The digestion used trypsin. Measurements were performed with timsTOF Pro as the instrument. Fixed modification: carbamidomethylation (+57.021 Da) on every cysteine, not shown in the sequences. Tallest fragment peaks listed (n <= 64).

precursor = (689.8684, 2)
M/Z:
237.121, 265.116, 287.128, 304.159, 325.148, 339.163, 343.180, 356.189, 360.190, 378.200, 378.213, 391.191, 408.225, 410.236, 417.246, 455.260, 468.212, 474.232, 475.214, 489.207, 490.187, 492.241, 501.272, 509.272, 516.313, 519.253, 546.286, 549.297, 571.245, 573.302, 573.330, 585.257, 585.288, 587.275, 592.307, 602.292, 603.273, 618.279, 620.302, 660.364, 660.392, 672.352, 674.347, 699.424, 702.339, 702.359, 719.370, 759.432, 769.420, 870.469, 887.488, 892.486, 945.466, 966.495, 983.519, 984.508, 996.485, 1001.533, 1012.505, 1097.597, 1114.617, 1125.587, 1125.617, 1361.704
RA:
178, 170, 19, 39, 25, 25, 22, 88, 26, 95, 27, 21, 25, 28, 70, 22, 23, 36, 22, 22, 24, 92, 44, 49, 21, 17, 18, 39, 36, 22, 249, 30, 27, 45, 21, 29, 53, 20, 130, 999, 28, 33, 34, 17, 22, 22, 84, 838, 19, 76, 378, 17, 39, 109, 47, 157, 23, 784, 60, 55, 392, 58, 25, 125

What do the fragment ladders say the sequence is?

A neutral mass of 1377.722 Da follows from the precursor at m/z 689.8684 with charge 2+.

Reading from the C-terminal end, the y series starts at water plus a proton (19.018):
y2 304.159: +285.141 = possibly E + R, or V + W
y3 417.246: +113.087 = L/I
y4 516.313: +99.067 = V
y5 573.330: +57.017 = G
y6 660.364: +87.034 = S
y7 759.432: +99.068 = V
y8 887.488: +128.056 = Q
y9 1001.533: +114.045 = N
y10 1114.617: +113.084 = L/I
Intact peptide (MH+) less the final y ion: 264.11 = possibly T + Y

b series, read from the N-terminus, starting from a proton (1.007):
b2 265.116: +264.109 = possibly T + Y
b3 378.200: +113.084 = L/I
b4 492.241: +114.041 = N
b5 620.302: +128.061 = Q
b6 719.370: +99.068 = V

The steps fix <gap 264.109>LNQVSGVL<gap 285.141>, where a mass stands for residues that they leave open. Leu and Ile weigh the same, so both are written L.

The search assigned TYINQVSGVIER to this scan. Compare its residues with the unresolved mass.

TY accounts for the 264.109 gap (calc. 264.111).
ER accounts for the 285.141 gap (calc. 285.144).
The peptide's calculated mass is 1377.725 Da.

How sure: confident
Peaks accounted for: 237.121 = a2; 265.116 = b2; 304.159 = y2; 356.189 = internal INQ; 360.190 = b3-H2O; 378.200 = b3; 417.246 = y3; 455.260 = internal INQV; 474.232 = b4-H2O; 475.214 = b4-NH3; 492.241 = b4; 501.272 = y9^2; 516.313 = y4; 519.253 = internal YINQ; 549.297 = y10-NH3^2; 573.330 = y5; 592.307 = a5; 602.292 = b5-H2O; 603.273 = b5-NH3; 620.302 = b5; 660.364 = y6; 702.339 = b6-NH3; 719.370 = b6; 759.432 = y7; 870.469 = y8-NH3; 887.488 = y8; 945.466 = b9-NH3; 983.519 = y9-H2O; 984.508 = y9-NH3; 1001.533 = y9; 1097.597 = y10-NH3; 1114.617 = y10